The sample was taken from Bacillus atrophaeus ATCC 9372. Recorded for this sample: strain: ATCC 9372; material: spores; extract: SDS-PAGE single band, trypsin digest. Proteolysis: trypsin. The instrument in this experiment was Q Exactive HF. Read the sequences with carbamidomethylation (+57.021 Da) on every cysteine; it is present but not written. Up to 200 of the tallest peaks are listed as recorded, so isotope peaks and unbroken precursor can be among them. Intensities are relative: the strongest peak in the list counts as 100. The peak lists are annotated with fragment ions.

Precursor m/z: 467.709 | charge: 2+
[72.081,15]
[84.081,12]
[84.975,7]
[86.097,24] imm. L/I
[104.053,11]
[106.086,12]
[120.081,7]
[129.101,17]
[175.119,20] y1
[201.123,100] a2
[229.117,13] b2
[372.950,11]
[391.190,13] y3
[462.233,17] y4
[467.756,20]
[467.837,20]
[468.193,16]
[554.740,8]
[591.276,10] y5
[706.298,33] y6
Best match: DIDEATDR
How sure: 99%
Not ruled out: nothing close
Formula: C36H59N11O18
Theoretical neutral mass: 933.4040 Da
Cleavages seen: 5 of 7
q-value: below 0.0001
Neutral mass: 933.403 Da
Residues the ladder does not order: D1-I2, T6-D7